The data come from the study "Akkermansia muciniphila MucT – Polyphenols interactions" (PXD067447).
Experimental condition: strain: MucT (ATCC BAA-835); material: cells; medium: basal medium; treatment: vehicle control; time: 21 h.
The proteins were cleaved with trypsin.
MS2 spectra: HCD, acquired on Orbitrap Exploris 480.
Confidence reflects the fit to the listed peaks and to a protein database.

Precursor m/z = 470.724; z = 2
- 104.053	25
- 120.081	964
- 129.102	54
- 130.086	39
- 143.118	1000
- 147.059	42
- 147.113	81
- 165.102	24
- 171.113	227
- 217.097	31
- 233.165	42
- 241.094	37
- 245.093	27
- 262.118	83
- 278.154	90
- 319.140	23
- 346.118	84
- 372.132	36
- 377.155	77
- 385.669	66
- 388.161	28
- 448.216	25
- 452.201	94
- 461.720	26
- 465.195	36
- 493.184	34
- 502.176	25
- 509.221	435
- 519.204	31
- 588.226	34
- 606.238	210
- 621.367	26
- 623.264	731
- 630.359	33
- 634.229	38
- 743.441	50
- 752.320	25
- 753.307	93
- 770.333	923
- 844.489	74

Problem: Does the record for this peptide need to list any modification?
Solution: Yes, the following: propionamide on C6.

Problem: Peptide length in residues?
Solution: Its length is 8 residues.

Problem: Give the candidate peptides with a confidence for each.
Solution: GLFNGC[+71.0371]MK
ID confidence: probable

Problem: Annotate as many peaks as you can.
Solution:
- y1, 147.113
- y2, 278.154
- y3, 452.201
- y4, 509.221
- y5, 623.264
- y6, 770.333
- y6++, 385.669
- b2, 171.113
- y1-H2O, 129.102
- y1-NH3, 130.086
- y5-NH3, 606.238
- y6-NH3, 753.307
- y6-NH3++, 377.155
- a2, 143.118
- precursor-H2O++, 461.720
- int FN, 262.118
- int FNG, 319.140
- int NGC[+71.0371], 346.118
- int FNGC[+71.0371], 493.184
- Imm-M, 104.053
- Imm-F, 120.081

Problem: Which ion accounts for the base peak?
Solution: The peak at m/z 143.118 is assigned to a2, which represents the first 2 residues (GL), charge 1+, minus CO.